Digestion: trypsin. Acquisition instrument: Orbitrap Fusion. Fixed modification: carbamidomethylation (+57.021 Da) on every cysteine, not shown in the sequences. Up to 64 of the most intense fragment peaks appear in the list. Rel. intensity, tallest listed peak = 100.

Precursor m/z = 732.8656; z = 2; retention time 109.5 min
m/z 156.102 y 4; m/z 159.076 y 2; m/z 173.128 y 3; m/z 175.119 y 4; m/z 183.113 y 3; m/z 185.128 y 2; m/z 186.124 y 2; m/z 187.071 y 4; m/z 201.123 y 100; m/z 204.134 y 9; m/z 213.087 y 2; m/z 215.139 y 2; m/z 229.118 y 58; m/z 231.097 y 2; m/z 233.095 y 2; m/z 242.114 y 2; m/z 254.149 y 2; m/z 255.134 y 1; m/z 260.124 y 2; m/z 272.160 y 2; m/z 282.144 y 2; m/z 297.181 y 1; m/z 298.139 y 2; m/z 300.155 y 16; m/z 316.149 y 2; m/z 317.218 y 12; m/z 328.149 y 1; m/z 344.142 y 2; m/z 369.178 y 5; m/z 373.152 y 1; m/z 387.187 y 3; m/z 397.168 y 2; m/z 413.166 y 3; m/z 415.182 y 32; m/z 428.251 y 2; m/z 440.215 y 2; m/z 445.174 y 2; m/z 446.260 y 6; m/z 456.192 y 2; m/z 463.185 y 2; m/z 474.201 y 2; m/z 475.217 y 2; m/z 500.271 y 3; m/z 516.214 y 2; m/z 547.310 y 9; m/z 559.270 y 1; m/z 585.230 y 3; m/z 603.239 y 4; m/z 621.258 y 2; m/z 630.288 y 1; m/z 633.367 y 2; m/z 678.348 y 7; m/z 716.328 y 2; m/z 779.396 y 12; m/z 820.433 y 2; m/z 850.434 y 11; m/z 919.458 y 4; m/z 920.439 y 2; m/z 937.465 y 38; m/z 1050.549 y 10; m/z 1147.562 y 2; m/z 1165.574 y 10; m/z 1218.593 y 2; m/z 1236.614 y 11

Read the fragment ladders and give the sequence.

The precursor's neutral mass is 1463.717 Da, given m/z 732.8656 and charge 2+.

The y ions, taken from the C-terminus, build up from water plus a proton (19.018):
y2 204.134: +185.116 = a gap that could be G + K
y3 317.218: +113.084 = L/I
y4 446.260: +129.042 = E
y5 547.310: +101.050 = T
y6 678.348: +131.038 = M
y7 779.396: +101.048 = T
y8 850.434: +71.038 = A
y9 937.465: +87.031 = S
y10 1050.549: +113.084 = L/I
y11 1165.574: +115.025 = D
y12 1236.614: +71.040 = A
From the final y ion to the full peptide (MH+): 228.11 = a gap that could be D + L/I, or E + V, or M + P

b ions read from the N-terminal end; the starting point is a proton (1.007):
b2 229.118: +228.111 = a gap that could be D + L/I, or E + V, or M + P
b3 300.155: +71.037 = A
b4 415.182: +115.027 = D

Combined: <gap 228.111>ADLSATMTEL<gap 185.116>. These steps give only the mass of each gap. Mass does not tell L from I, so L stands for either.

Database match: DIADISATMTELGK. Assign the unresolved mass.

Gap 228.111 -> DI (228.111)
Gap 185.116 -> GK (185.116)
The peptide's calculated mass is 1463.718 Da.

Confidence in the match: almost certain, 99%
Identified fragments:
159.076: internal SA
185.128: internal IA
186.124: y2-H2O
187.071: internal AD
201.123: a2
204.134: y2
213.087: internal TE-H2O
229.118: b2
231.097: internal TE
233.095: internal TM
242.114: internal SAT-H2O
260.124: internal SAT
272.160: a3
282.144: b3-H2O
298.139: internal DIS-H2O
300.155: b3
316.149: internal DIS
317.218: y3
387.187: a4
397.168: b4-H2O
415.182: b4
428.251: y4-H2O
446.260: y4
463.185: internal TMTE
547.310: y5
678.348: y6
779.396: y7
850.434: y8
919.458: y9-H2O
920.439: y9-NH3
937.465: y9
1050.549: y10
1147.562: y11-H2O
1165.574: y11
1218.593: y12-H2O
1236.614: y12